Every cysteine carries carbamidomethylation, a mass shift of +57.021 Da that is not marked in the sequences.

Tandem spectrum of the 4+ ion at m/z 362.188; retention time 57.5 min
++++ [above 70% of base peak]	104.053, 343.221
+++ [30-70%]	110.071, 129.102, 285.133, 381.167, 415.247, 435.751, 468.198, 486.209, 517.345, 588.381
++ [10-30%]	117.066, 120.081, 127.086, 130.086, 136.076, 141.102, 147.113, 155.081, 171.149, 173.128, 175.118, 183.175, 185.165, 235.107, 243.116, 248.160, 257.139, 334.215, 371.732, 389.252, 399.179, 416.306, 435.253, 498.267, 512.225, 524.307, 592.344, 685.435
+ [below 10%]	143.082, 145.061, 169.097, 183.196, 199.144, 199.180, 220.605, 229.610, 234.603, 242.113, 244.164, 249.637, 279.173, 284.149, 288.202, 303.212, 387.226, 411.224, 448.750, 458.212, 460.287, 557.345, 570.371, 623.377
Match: HFNSMSGPATLRK - 99%
Calculated mass: 1444.7245 Da; Intensity explained: 68%; Cleavages seen: 10 of 12; From protein: Acyl-coenzyme A thioesterase 9, mitochondrial (ACOT9, Q9Y305); Organism: Homo sapiens; Observed mass: 1444.723 Da
Peak identities:
104.053 → immonium M
343.221 → y6++
588.381 → y5
110.071 → immonium H
517.345 → y4
486.209 → b4
285.133 → b2
381.167 → b3-H2O
468.198 → b4-H2O
415.247 → y8++
129.102 → y1-H2O
371.732 → y7++
120.081 → immonium F
147.113 → y1
257.139 → a2
248.160 → y7+++
685.435 → y6
127.086 → int. GP-CO
141.102 → int. PA-CO
155.081 → int. GP
399.179 → b3
130.086 → y1-NH3
334.215 → y6-H2O++
117.066 → int. SG-CO
169.097 → int. PA
234.603 → b4-H2O++
242.113 → int. SGP
145.061 → int. SG
303.212 → y2
458.212 → a4
570.371 → y5-H2O

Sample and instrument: This one is from Homo sapiens. Recorded for this sample: material: high-grade serous ovarian tumour tissue; clinical group: high-grade serous ovarian cancer. The digest was prepared with trypsin. Peptide fragmentation: HCD.